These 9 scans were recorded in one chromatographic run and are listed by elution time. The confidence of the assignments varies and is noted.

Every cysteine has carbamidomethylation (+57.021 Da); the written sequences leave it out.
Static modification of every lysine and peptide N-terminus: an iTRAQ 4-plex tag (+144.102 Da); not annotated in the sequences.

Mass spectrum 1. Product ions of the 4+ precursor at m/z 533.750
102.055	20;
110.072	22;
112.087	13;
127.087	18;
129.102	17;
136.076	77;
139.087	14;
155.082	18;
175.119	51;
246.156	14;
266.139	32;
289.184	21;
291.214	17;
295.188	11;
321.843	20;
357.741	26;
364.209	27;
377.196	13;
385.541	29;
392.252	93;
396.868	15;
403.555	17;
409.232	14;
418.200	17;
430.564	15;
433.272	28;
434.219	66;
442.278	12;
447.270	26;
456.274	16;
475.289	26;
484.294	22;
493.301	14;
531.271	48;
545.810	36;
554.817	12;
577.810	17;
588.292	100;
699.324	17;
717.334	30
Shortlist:
* RGS(+79.97)KGHM(+15.99)NYEGPGMAR 95%
Modified residues: phosphorylation on S3 and oxidation on M7; Theoretical neutral mass: 2130.9696 Da; Explained intensity: 54%; Protein's organism: Mus musculus; Observed mass: 2130.971 Da
Annotated peaks:
Imm-E	102.06
Imm-H	110.07
Imm-R-NH3	112.09
int(GP-CO)	127.09
Imm-Y	136.08
int(GP)	155.08
y1	175.12
y2	246.16
y5²⁺	266.14
y3	377.20
b8³⁺	418.20
y4	434.22
b6-H3PO4²⁺	447.27
y5	531.27
b8-H3PO4²⁺	577.81
y6	588.29
y7-H2O	699.32
y7	717.33

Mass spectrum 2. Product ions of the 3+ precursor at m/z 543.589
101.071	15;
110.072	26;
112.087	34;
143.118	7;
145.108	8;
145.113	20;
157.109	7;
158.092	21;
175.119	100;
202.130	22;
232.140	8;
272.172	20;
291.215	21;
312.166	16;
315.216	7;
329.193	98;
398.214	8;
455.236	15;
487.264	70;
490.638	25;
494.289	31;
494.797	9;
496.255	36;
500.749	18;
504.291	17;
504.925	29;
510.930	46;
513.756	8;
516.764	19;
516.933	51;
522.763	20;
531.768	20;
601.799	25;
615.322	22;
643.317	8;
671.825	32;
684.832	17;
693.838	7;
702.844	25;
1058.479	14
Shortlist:
* GLGDQSSSRTS(+79.97)PGR 95%
Modified residues: phosphorylation on S11; Theoretical neutral mass: 1627.7437 Da; Explained intensity: 54%; Protein's organism: Mus musculus; Observed mass: 1627.745 Da
Annotated peaks:
Imm-Q	101.07
Imm-R-NH3	112.09
cleaved tag	145.11
y1-H2O	157.11
y1-NH3	158.09
y1	175.12
b1	202.13
y2	232.14
y3-NH3	312.17
b2	315.22
y3	329.19
y4-H3PO4	398.21
b4	487.26
precursor-H3PO4³⁺	510.93
b9²⁺	516.76
y10-H3PO4²⁺	522.76
b11-H3PO4²⁺	601.80
b5	615.32

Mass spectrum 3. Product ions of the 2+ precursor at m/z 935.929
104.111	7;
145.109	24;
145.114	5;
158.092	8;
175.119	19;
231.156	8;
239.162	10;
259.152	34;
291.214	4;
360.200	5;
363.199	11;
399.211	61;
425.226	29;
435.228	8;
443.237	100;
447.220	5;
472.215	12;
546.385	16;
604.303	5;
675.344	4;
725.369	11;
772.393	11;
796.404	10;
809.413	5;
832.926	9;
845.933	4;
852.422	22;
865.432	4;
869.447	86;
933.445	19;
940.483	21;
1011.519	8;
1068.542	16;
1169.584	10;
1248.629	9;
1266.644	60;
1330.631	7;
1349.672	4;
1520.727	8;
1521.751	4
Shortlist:
* NTT(+79.97)PTGAAPPAGM(+15.99)TSTR 90%
Modified residues: phosphorylation on T3 and oxidation on M13; Theoretical neutral mass: 1869.8414 Da; Explained intensity: 66%; Protein's organism: Mus musculus; Observed mass: 1869.843 Da
Annotated peaks:
cleaved tag	145.11
y1-NH3	158.09
y1	175.12
a1	231.16
b1	259.15
b2	360.20
y3	363.20
b3-H3PO4	443.24
y4-NH3	447.22
y6-CH4SO	604.30
y7-CH4SO	675.34
y8-CH4SO	772.39
y9-CH4SO	869.45
y9	933.45
y10-CH4SO	940.48
y11-CH4SO	1011.52
y12-CH4SO	1068.54
y13-CH4SO	1169.58
y14-CH4SO	1266.64
y14	1330.63

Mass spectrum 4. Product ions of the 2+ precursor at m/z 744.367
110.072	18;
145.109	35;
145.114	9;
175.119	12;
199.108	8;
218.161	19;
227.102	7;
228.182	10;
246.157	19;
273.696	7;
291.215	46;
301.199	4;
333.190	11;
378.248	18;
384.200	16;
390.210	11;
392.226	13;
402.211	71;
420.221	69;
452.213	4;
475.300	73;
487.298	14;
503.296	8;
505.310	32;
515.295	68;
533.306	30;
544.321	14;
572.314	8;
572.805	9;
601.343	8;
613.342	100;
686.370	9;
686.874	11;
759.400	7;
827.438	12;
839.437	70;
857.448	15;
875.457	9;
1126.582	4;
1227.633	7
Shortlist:
* TSSLPESS(+79.97)PSK 95%
Modified residues: phosphorylation on S8; Theoretical neutral mass: 1486.7160 Da; Explained intensity: 62%; Protein's organism: Mus musculus; Observed mass: 1486.719 Da
Annotated peaks:
cleaved tag	145.11
int(PE-CO)	199.11
a1	218.16
int(PE)	227.10
b1	246.16
y1	291.22
b2	333.19
y2	378.25
a3	392.23
b3-H2O	402.21
b3	420.22
y3	475.30
a4	505.31
b4-H2O	515.30
b4	533.31
y4-H3PO4	544.32
y10-H3PO4²⁺	572.81
b6	759.40
y7-H3PO4	857.45

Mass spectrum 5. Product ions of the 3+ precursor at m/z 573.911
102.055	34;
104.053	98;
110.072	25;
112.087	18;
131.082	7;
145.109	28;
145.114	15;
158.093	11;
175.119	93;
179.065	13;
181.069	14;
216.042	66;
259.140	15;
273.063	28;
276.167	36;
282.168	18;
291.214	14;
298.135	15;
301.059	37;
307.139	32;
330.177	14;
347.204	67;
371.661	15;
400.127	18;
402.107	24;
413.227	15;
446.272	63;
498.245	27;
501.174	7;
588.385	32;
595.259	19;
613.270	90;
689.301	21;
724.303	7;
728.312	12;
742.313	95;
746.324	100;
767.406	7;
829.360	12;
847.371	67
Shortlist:
* HTDDEMTGY(+79.97)VATR 99%
Modified residues: phosphorylation on Y9; Theoretical neutral mass: 1718.7093 Da; Explained intensity: 91%; Protein's organism: Mus musculus; Observed mass: 1718.711 Da
Annotated peaks:
Imm-E	102.06
Imm-M	104.05
Imm-H	110.07
Imm-R-NH3	112.09
cleaved tag	145.11
y1-NH3	158.09
y1	175.12
Imm-Y(ph)	216.04
y2-NH3	259.14
int(GY(+79.97)-CO)	273.06
y2	276.17
b1	282.17
b4-H2O²⁺	298.14
int(GY(+79.97))	301.06
b4²⁺	307.14
y3-NH3	330.18
y3	347.20
b5²⁺	371.66
int(GY(+79.97)V)	400.13
int(TGY(+79.97))	402.11
y4	446.27
b3	498.25
int(TGY(+79.97)V)	501.17
b4-H2O	595.26
b4	613.27
y5	689.30
b5-H2O	724.30
y6-H2O	728.31
b5	742.31
y6	746.32
y7-H2O	829.36
y7	847.37

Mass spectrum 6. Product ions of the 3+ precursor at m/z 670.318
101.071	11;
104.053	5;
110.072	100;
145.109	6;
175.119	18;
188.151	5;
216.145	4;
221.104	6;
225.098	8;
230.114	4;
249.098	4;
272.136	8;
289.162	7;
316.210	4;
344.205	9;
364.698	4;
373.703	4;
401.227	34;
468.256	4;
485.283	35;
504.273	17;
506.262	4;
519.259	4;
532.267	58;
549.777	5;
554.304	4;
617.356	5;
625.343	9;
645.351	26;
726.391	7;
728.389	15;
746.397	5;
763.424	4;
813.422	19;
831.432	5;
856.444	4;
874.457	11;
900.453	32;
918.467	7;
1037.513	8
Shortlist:
* AGAGMITQHSSTAS(+79.97)PVNR 99%
Modified residues: phosphorylation on S14; Theoretical neutral mass: 2007.9319 Da; Explained intensity: 94%; Protein's organism: Mus musculus; Observed mass: 2007.932 Da
Annotated peaks:
Imm-Q	101.07
Imm-M	104.05
Imm-H	110.07
cleaved tag	145.11
y1	175.12
a1	188.15
b1	216.15
int(HS)	225.10
int(TQ)	230.11
y2-NH3	272.14
y2	289.16
a3	316.21
b3	344.21
b4	401.23
y4-NH3	468.26
y4	485.28
a5	504.27
b9²⁺	506.26
y10-H3PO4²⁺	519.26
b5	532.27
b10²⁺	549.78
y5-H3PO4	554.30
a6	617.36
y6-H3PO4	625.34
b6	645.35
y7-H3PO4	726.39
b7-H2O	728.39
b7	746.40
y8-H3PO4	813.42
b8-H2O	856.44
b8	874.46
y9-H3PO4	900.45
y10-H3PO4	1037.51

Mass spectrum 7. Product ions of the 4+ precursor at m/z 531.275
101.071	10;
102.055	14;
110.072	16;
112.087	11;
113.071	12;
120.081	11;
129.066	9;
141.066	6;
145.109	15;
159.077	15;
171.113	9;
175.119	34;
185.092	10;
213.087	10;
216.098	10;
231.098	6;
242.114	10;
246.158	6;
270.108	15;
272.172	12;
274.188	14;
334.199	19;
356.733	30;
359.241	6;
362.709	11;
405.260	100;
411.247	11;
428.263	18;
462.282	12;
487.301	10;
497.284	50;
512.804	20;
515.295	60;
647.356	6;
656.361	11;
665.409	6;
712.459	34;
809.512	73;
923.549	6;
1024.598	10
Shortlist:
* TLS(+79.97)SPTGTETNPPKAPR 60%
* TLSS(+79.97)PTGTETNPPKAPR 35%
Protein's organism: Mus musculus; Observed mass: 2121.071 Da
Annotated peaks, assuming the first:
Imm-E	102.06
Imm-R-NH3	112.09
int(TG-H2O)	141.07
cleaved tag	145.11
int(TG)	159.08
y1	175.12
int(SP)	185.09
int(TE-H2O)	213.09
int(TN)	216.10
int(TE)	231.10
b1	246.16
y2	272.17
y5²⁺	356.73
b2	359.24
y6²⁺	405.26
b3-H3PO4	428.26
y7²⁺	462.28
y8²⁺	512.80
b4-H3PO4	515.30
y11-H2O²⁺	647.36
y11²⁺	656.36
y5	712.46
y6	809.51
y7	923.55
y8	1024.60

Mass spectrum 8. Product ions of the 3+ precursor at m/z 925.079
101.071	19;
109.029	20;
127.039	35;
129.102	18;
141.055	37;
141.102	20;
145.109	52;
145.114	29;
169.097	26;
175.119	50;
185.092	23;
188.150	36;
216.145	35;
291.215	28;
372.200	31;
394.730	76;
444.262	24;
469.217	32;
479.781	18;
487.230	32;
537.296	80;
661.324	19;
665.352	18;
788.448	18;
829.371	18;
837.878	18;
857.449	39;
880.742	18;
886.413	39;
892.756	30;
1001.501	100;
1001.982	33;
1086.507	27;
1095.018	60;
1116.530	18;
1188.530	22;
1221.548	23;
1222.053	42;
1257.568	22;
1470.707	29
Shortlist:
* ASS(+79.97)DGEGTMSRPASVDGSPVSPSTNR 55%
* AS(+79.97)SDGEGTMSRPASVDGSPVSPSTNR 35%
Protein's organism: Mus musculus; Observed mass: 2772.215 Da
Annotated peaks, assuming the first:
int(PA-CO)	141.10
cleaved tag	145.11
int(PA)	169.10
y1	175.12
int(SP)	185.09
a1	188.15
b1	216.15
b3-H3PO4	372.20
b4-H3PO4	487.23
y6	661.32
b16-H3PO4²⁺	837.88
y8	857.45
y10	1001.50
y20²⁺	1001.98
y22-NH3²⁺	1086.51
y22²⁺	1095.02
y11	1116.53
y15	1470.71

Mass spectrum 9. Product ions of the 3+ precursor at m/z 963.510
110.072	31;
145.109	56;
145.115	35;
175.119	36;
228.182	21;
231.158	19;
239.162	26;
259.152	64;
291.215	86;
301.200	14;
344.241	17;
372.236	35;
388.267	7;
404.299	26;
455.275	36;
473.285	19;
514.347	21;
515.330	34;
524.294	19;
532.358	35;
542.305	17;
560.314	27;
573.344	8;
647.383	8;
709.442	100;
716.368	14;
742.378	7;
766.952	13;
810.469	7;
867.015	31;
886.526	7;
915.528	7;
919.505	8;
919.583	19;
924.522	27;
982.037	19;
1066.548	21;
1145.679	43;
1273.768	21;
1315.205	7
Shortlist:
* NLTSS(+79.97)SLNDISDKPEKDQLK 55%
* NLTSSS(+79.97)LNDISDKPEKDQLK 40%
Protein's organism: Mus musculus; Observed mass: 2887.508 Da
Annotated peaks, assuming the first:
cleaved tag	145.11
a1	231.16
b1	259.15
y1	291.22
a2	344.24
b2	372.24
y2	404.30
b3-H2O	455.28
b3	473.29
y3-H2O	514.35
y3-NH3	515.33
y3	532.36
b4-H2O	542.31
b4	560.31
y7²⁺	573.34
y4	647.38
y8²⁺	709.44
b6-H3PO4	716.37
y9²⁺	766.95
y10²⁺	810.47
y11²⁺	867.02
y12-H2O²⁺	915.53
y5	919.58
y12²⁺	924.52
y7	1145.68

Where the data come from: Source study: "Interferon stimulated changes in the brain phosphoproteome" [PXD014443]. In terms of species, the sample is from Mus musculus. The study asks how type I interferon (IFN-α) changes protein phosphorylation in the brain. Primary mouse microglia and astrocytes were treated with IFN-α for 0, 5, 15 and 30 min, and cerebella of transgenic GIFN39 mice with brain-targeted IFN-α production were compared with wild-type mice. Conditions were multiplexed with isobaric labels, and peptides were split into phospho-enriched and non-phosphorylated populations with HILIC fractionation. Sample conditions: material: primary astrocytes; extract: singly phosphorylated peptides; fraction: 2. Digestion enzyme: trypsin. Instrument for these spectra: Q Exactive.